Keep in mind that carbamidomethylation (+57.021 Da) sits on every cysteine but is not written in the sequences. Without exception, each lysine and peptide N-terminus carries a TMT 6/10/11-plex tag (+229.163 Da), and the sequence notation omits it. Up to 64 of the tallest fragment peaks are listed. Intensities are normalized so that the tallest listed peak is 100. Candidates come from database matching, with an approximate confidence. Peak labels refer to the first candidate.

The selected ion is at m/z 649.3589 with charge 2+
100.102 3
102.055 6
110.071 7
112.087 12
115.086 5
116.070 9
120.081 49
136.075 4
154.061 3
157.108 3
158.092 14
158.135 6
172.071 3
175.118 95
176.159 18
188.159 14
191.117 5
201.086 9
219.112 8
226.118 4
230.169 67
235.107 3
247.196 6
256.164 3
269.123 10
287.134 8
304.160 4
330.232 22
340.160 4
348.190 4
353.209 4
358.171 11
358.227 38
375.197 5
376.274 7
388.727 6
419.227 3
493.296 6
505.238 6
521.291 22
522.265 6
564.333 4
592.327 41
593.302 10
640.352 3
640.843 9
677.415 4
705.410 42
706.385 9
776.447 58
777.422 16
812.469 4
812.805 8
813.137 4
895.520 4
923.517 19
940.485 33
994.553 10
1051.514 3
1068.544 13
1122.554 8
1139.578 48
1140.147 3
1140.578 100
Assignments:
ion	m/z
y1	175.12
y2	304.16
y3	375.20
y4	522.27
y5	593.30
y6	706.39
y7	777.42
y8	940.49
b1	358.23
b2	521.29
b3	592.33
b4	705.41
b5	776.45
b6	923.52
b7	994.55
y1-H2O	157.11
y1-NH3	158.09
y2-NH3	287.13
y3-NH3	358.17
y4-NH3	505.24
a1	330.23
a2	493.30
a3	564.33
a4	677.42
a6	895.52
precursor-H2O²⁺	640.35
precursor-NH3²⁺	640.84
int(AF-CO)	191.12
int(AE)	201.09
int(AF)	219.11
int(YA)	235.11
int(ALA)	256.16
int(YAL)	348.19
int(YALA)	419.23
immonium E	102.06
immonium R-NH3	112.09
immonium F	120.08
immonium Y	136.08
tag ion	230.17
Proposed peptides:
1) QYALAFAER 0.99
Modified residues: only the fixed ones; Chemical formula: C57[13C]4H93N14[15N]O16; Calculated monoisotopic mass: 1296.7029 Da; Error: +0.2 ppm; Matched intensity: 69%; Bonds covered: 8 of 8; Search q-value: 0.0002; Observed mass: 1296.703 Da

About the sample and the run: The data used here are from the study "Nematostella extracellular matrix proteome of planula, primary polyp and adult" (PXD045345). Sampled organism(s): Nematostella vectensis. Conditions of this sample: material: decellularized mesoglea (extracellular matrix). The digesting enzyme was trypsin. Which instrument? Q Exactive.